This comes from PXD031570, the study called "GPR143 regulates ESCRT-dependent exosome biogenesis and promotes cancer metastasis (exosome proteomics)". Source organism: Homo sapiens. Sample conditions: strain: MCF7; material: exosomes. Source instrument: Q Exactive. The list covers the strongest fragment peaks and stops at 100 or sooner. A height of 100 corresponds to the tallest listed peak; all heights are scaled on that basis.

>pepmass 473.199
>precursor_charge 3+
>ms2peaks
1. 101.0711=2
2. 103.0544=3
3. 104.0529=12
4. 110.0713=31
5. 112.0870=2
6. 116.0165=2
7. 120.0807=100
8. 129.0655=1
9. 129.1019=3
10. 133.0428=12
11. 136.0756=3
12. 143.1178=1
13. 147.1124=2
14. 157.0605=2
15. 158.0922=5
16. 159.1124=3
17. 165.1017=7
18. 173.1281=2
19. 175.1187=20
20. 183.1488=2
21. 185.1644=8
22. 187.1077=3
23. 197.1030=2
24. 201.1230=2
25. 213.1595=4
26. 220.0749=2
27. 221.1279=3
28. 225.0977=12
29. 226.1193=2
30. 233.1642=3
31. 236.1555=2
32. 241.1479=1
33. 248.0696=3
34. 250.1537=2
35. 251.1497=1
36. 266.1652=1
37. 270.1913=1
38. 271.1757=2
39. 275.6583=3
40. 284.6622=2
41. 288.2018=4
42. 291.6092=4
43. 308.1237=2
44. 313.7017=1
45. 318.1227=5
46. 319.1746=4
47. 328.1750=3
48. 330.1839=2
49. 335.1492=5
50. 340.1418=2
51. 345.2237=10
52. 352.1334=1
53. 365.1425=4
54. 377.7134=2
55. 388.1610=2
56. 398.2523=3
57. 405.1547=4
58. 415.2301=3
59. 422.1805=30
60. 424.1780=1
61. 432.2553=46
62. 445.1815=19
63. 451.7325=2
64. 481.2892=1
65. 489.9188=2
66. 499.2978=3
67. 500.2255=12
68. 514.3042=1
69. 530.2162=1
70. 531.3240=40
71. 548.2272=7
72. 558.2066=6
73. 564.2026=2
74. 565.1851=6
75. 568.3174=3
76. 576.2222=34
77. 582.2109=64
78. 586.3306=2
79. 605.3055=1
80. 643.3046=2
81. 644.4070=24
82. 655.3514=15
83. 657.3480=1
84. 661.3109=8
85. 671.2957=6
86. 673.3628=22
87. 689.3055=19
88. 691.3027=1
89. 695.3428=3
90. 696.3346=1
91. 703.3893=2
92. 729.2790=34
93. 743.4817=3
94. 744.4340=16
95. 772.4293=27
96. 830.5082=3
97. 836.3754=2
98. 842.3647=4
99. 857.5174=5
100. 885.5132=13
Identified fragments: {"immonium M": 104.0529, "immonium H": 110.0713, "immonium R-NH3": 112.0870, "immonium F": 120.0807, "immonium C(cam)": 133.0428, "immonium Y": 136.0756, "y1-NH3+": 158.0922, "y1+": 175.1187, "a2+": 197.1030, "int C[Carbamidomethyl]S-CO": 220.0749, "b2+": 225.0977, "int C[Carbamidomethyl]S": 248.0696, "y4++": 291.6092, "int SYG": 308.1237, "y2-NH3+": 318.1227, "y2+": 335.1492, "int YGM": 352.1334, "y5++": 365.1425, "b3+": 388.1610, "y3-NH3+": 405.1547, "y3+": 422.1805, "b4+": 445.1815, "a5+": 548.2272, "b5-H2O+": 558.2066, "y4-H2O+": 564.2026, "y4-NH3+": 565.1851, "b5+": 576.2222, "y4+": 582.2109, "a6+": 661.3109, "b6-H2O+": 671.2957, "b6+": 689.3055, "y5+": 729.2790, "b7+": 836.3754, "y6+": 842.3647}
Candidate: HSYGMLFC[Carbamidomethyl]SC[Carbamidomethyl]R
P(correct): 0.99
Alternatives: -
Mods: carbamidomethylation on C8 and carbamidomethylation on C10
Calculated monoisotopic mass: 1416.5737 Da
Explained intensity: 57%
Bonds covered: 9 of 10
Taxon: Homo sapiens
Order not shown by the fragments: H1-S2